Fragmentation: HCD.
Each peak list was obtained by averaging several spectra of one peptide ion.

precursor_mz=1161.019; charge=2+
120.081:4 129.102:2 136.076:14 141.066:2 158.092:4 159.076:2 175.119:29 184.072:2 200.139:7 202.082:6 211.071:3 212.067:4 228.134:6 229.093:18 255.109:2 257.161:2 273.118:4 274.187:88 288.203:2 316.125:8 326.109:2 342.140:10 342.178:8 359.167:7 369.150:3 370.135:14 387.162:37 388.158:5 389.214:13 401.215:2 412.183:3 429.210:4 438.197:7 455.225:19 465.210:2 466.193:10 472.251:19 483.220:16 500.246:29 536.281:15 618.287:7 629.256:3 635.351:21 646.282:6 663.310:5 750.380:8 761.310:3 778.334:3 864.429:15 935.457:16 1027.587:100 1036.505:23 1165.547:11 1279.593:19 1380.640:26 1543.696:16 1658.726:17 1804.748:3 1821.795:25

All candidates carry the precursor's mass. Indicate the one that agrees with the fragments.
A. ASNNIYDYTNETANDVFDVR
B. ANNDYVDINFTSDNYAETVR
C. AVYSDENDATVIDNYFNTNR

Answer: A
Series b and y, matched ions: 20 for A, 2 for B and 2 for C.

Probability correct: 0.99
Fragment ions:
m/z 175.119: y1
m/z 274.187: y2
m/z 389.214: y3
m/z 536.281: y4
m/z 635.351: y5
m/z 750.380: y6
m/z 935.457: y8
m/z 1036.505: y9
m/z 1165.547: y10
m/z 1279.593: y11
m/z 1380.640: y12
m/z 1543.696: y13
m/z 1658.726: y14
m/z 1821.795: y15
m/z 159.076: b2
m/z 273.118: b3
m/z 387.162: b4
m/z 500.246: b5
m/z 663.310: b6
m/z 778.334: b7
m/z 158.092: y1-NH3
m/z 257.161: y2-NH3
m/z 1804.748: y15-NH3
m/z 141.066: b2-H2O
m/z 255.109: b3-H2O
m/z 369.150: b4-H2O
m/z 370.135: b4-NH3
m/z 483.220: b5-NH3
m/z 646.282: b6-NH3
m/z 761.310: b7-NH3
m/z 359.167: a4
m/z 472.251: a5
m/z 184.072: int(SN-H2O)
m/z 200.139: int(NI-CO)
m/z 202.082: int(SN)
m/z 228.134: int(NI)
m/z 229.093: int(NN)
m/z 316.125: int(SNN)
m/z 342.178: int(NNI)
m/z 429.210: int(SNNI)
m/z 120.081: immonium F
m/z 136.076: immonium Y